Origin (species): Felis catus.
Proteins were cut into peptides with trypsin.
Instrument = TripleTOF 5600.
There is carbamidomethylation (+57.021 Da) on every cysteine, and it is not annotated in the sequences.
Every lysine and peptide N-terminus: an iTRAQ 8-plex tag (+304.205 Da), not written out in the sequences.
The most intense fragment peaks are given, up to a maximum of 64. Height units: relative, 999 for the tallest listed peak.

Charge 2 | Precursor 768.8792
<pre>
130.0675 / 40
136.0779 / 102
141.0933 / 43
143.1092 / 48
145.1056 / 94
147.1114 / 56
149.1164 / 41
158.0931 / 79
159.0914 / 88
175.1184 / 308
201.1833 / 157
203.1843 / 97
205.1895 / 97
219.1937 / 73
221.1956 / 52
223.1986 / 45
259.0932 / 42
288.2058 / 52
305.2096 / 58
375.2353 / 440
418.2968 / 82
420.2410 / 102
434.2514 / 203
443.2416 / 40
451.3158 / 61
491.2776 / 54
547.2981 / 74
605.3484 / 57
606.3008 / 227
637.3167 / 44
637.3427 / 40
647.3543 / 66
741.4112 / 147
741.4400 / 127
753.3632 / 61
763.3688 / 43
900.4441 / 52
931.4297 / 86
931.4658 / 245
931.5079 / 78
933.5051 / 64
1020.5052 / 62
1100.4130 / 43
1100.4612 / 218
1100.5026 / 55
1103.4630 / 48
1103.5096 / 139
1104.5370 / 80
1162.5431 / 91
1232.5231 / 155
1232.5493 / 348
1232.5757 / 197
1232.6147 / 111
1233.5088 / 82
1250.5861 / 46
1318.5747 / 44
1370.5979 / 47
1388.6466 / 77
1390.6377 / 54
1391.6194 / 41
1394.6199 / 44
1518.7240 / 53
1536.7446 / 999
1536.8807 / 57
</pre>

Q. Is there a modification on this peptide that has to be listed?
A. None.

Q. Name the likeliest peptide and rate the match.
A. EGDFFFDSLR
Posterior probability: 99%

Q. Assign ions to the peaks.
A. 158.09 [y1-17]; 175.12 [y1]; 288.21 [y2]; 375.24 [y3]; 434.25 [b1]; 491.28 [b2]; 606.30 [b3]; 637.34 [y5]; 753.36 [b4]; 900.44 [b5]; 931.47 [y7]; 1103.51 [y9]; 1162.54 [b7]

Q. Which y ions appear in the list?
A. y1, y2, y3, y5, y7 and y9.

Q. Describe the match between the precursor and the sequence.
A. The theoretical value, m/z 768.8854, yields a relative error of -8.1 ppm.

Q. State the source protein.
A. Myosin VIIB (MYO7B, A0ABI7YG53), residues 1856 to 1865.

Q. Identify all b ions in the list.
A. b1, b2, b3, b4, b5 and b7.